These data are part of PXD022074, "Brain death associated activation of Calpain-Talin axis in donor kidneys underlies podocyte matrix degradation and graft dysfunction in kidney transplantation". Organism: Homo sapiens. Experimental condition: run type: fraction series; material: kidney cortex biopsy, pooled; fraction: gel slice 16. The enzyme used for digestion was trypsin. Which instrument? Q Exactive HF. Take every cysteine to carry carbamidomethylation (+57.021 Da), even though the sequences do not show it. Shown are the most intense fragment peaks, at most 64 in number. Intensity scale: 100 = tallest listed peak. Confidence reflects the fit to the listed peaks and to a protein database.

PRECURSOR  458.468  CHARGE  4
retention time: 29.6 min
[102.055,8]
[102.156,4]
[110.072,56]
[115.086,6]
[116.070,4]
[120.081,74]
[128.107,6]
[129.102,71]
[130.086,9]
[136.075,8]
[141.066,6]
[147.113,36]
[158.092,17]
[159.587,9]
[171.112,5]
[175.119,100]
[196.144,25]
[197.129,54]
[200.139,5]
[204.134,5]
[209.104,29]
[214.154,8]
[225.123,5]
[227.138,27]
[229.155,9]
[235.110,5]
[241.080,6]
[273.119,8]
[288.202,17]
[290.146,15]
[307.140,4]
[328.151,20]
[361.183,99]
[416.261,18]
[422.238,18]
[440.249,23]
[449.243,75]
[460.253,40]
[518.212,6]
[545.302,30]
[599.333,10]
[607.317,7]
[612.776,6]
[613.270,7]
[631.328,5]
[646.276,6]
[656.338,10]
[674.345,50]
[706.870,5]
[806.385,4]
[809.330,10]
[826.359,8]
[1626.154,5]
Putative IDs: {"HAHGDQYKATDFVADR": "99%"}
Mods: none; Elemental formula: C79H115N25O26; Theoretical neutral mass: 1829.8445 Da; Matched intensity: 46%; Protein match: Isocitrate dehydrogenase [NADP], mitochondrial (IDH2, P48735); Position in protein: 173-188; Precursor neutral mass: 1829.843 Da; Residues whose order the peaks leave open: H1-A2, H3-D5, K8-D11
Explained peaks:
110.07 → H immonium
120.08 → F immonium
136.08 → Y immonium
158.09 → y1-NH3
171.11 → int(VA)
175.12 → y1
200.14 → int(KA)
209.10 → b2
273.12 → y2-NH3
290.15 → y2
328.15 → b3-H2O
361.18 → y3
460.25 → y4
518.21 → b5
607.32 → y5
612.78 → b11^2
646.28 → b6
809.33 → b7